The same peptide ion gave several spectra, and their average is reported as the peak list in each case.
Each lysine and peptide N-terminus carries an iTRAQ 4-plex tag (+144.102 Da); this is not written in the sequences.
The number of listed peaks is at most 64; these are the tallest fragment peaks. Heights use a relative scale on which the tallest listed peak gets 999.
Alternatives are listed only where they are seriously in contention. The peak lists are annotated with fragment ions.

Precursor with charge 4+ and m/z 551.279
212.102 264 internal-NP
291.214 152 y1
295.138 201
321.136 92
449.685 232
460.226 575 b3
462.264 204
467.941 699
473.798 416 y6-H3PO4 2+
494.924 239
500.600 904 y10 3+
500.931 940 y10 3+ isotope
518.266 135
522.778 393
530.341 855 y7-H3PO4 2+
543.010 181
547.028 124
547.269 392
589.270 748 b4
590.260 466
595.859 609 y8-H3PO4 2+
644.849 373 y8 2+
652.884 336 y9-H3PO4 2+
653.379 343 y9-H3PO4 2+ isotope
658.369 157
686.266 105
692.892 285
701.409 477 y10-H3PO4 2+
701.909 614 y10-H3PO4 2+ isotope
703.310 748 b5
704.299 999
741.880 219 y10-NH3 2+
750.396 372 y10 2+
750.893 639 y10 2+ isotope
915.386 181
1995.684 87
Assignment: SNNENPNMLSNS[Phospho]LKK - 80% / SNNENPNMLS[Phospho]NSLKK - 20%
The site of the modification is ambiguous.

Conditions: Sample from Plasmodium falciparum. The technique used to fragment the peptides was HCD.